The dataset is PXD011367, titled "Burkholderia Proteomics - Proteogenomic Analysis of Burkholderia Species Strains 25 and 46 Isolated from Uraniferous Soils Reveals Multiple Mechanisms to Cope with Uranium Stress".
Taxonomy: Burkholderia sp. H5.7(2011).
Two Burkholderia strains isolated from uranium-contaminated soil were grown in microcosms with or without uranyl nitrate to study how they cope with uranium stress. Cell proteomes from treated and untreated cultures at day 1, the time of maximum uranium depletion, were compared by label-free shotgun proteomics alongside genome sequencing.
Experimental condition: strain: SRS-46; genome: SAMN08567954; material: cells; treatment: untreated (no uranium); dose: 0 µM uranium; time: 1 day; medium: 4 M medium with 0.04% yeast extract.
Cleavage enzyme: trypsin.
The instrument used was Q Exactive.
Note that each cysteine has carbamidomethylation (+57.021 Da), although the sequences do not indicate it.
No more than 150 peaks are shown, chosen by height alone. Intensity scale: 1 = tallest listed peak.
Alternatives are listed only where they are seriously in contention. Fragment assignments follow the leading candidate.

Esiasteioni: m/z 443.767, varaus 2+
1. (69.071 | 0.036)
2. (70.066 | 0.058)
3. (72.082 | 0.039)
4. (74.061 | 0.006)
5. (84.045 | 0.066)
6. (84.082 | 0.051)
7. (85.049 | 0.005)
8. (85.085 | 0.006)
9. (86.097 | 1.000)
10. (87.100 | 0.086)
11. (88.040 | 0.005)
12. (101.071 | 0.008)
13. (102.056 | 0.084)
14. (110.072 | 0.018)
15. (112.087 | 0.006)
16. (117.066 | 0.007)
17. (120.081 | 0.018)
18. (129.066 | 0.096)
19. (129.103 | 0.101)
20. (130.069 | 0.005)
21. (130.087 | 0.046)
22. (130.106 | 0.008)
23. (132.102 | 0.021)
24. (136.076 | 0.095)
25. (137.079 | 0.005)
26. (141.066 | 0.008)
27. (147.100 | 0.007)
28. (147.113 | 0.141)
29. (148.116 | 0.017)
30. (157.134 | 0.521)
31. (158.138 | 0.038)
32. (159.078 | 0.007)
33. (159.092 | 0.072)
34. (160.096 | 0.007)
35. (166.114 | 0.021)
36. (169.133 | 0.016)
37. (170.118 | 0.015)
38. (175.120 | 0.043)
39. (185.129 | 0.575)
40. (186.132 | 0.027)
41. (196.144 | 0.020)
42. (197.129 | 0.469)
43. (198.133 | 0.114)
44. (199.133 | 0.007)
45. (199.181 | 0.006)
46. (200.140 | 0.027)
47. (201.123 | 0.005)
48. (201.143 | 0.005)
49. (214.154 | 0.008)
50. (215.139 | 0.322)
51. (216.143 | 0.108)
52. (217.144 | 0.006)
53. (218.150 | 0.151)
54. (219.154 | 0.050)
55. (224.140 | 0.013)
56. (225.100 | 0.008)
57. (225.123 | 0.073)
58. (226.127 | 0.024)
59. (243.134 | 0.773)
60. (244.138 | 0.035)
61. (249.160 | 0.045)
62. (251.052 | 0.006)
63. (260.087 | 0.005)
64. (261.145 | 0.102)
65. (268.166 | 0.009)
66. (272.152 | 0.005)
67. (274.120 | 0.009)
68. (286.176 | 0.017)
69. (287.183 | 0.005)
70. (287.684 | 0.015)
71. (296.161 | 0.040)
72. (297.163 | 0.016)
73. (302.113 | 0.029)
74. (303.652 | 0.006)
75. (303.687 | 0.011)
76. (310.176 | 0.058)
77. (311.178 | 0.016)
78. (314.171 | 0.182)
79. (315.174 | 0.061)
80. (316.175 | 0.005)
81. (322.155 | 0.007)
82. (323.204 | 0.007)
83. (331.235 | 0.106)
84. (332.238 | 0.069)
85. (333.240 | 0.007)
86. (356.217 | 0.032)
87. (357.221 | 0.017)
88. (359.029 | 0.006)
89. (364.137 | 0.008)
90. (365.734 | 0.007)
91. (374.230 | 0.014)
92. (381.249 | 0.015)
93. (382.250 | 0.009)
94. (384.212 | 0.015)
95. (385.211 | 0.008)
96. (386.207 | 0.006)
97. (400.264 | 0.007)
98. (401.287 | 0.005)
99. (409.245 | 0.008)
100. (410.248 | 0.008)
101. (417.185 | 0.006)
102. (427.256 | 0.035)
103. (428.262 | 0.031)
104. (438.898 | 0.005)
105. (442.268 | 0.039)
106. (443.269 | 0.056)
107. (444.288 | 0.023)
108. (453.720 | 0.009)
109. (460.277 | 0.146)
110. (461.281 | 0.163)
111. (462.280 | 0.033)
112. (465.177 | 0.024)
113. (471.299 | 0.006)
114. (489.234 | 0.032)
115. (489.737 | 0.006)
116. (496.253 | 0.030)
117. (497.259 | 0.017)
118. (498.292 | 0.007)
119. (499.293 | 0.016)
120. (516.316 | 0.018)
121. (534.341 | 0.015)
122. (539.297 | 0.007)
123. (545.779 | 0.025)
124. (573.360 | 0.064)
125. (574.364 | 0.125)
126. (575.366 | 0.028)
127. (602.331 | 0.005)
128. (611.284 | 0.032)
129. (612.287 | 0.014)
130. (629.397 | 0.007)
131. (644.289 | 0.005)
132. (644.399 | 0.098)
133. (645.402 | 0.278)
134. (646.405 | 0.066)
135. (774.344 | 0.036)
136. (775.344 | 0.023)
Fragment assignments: 147.113 y1, 218.150 y2, 331.235 y3, 460.277 y4, 573.360 y5, 287.183 y5^2+, 644.399 y6, 243.134 b2, 314.171 b3, 427.256 b4, 129.103 y1-H2O, 130.087 y1-NH3, 200.140 y2-H2O, 201.123 y2-NH3, 442.268 y4-H2O, 225.123 b2-H2O, 296.161 b3-H2O, 409.245 b4-H2O, 102.056 a1, 215.139 a2, 286.176 a3, 157.134 internal-IA-CO, 185.129 internal-IA, 356.217 internal-LEL, 84.045 imm(E-H2O), 84.082 imm(K-NH3), 86.097 imm(L/I), 85.049 imm(E-H2O) isotope, 85.085 imm(K-NH3) isotope, 87.100 imm(L/I) isotope, 130.106 y1-H2O isotope, 148.116 y1 isotope, 158.138 internal-IA-CO isotope, 186.132 internal-IA isotope, 201.143 y2-H2O isotope, 216.143 a2 isotope, 217.144 a2 2nd isotope, 219.154 y2 isotope, 226.127 b2-H2O isotope, 244.138 b2 isotope, 297.163 b3-H2O isotope, 315.174 b3 isotope, 316.175 b3 2nd isotope, 357.221 internal-LEL isotope
Suggested sequence: EIALELAK, probability 0.99
Modifications: none
Molecular formula: C40H71N9O13
Calculated monoisotopic mass: 885.5171 Da
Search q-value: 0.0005
Precursor neutral mass: 885.519 Da